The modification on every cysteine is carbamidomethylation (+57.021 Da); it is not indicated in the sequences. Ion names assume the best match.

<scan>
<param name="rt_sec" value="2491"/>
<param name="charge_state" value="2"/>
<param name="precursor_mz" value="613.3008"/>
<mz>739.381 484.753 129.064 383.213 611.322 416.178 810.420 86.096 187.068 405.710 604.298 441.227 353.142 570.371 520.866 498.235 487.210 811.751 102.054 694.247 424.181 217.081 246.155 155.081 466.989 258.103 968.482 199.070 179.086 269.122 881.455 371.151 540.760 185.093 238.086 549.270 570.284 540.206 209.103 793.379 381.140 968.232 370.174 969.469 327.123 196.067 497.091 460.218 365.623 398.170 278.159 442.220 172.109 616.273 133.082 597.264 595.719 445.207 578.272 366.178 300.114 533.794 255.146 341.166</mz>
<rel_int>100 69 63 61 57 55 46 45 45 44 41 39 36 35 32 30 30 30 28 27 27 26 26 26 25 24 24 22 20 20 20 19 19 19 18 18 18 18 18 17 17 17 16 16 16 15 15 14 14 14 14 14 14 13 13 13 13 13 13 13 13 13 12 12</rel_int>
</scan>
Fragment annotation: 246.155 is y2, 383.213 is y3, 498.235 is y4, 611.322 is y5, 739.381 is y7, 810.420 is y8, 405.710 is y8++, 881.455 is y9, 441.227 is y9++, 968.482 is y10, 484.753 is y10++, 549.270 is y11++, 129.064 is b2, 258.103 is b3, 416.178 is b5, 487.210 is b6, 793.379 is y8-NH3, 540.760 is y11-NH3++, 327.123 is b4-H2O, 398.170 is b5-H2O, 597.264 is b8-H2O, 604.298 is precursor-H2O++, 199.070 is internal ES-H2O, 209.103 is internal HA, 217.081 is internal ES, 366.178 is internal LDH, 86.096 is imm L/I, 102.054 is imm E
Best hit: AGESAAGALDHAR 99%
Mods: none
Molecular formula: C49H80N18O19
Calculated monoisotopic mass: 1224.5847 Da
Mass error: +1.9 ppm
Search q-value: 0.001
Protein match: proline dehydrogenase (yusM, I3R1E5)
Neutral mass: 1224.587 Da
Specificity: one end was not made by the enzyme
Residues whose order the peaks leave open: A1-G2, G7-A8, A12-R13

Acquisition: The material is from Haloferax mediterranei ATCC 33500. Sample conditions: strain: R-4 (ATCC 33500); material: membrane fraction (detergent micelles); genotype: wild type; treatment: anaerobic with 50 mM nitrate (denitrifying); time: 6 days anaerobic incubation; medium: 20% salt water with 0.5% yeast extract; extract: Triton X-100 solubilised membrane proteins; method: reversed-phase peptide LC, positive ESI QTOF, Auto MS/MS. Enzyme used for proteolysis: trypsin. Note that fragmentation was by CID.